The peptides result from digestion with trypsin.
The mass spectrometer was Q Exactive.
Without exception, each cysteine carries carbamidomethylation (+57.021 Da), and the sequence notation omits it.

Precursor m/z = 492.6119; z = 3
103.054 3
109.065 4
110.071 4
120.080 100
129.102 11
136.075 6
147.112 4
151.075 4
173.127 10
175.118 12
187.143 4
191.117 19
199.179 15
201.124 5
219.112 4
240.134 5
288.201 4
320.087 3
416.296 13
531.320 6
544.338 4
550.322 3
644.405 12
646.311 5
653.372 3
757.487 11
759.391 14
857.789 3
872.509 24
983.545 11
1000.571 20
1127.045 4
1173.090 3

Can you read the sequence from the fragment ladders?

The precursor, m/z 492.6119 with charge state 3+, has neutral mass 1474.814 Da.

y-ion series, C-terminus onward, starting at 19.018 (water plus a proton):
y1 175.118: +156.100 = R
y2 288.201: +113.083 = L/I
y3 416.296: +128.095 = K
y4 531.320: +115.024 = D
y5 644.405: +113.085 = L/I
y6 757.487: +113.082 = L/I
y7 872.509: +115.022 = D
y8 1000.571: +128.062 = Q
Delta mass, final y ion to intact peptide (MH+): 475.25 = unidentified residues

Partial sequence: [gap 475.25]QDLLDKLR. I and L are not distinguished.

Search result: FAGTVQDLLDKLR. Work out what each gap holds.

475.25 = FAGTV (calculated 475.243)
Whole peptide: calculated 1474.814 Da, measured 1474.814.

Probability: 0.99
Peak labels: y1 175.118, y2 288.201, y3 416.296, y4 531.320, y5 644.405, y6 757.487, y7 872.509, y8 1000.571, y9^2 550.322, b2 219.112, y8-NH3 983.545, a2 191.117, TV-CO internal 173.127, TV internal 201.124, imm. F 120.080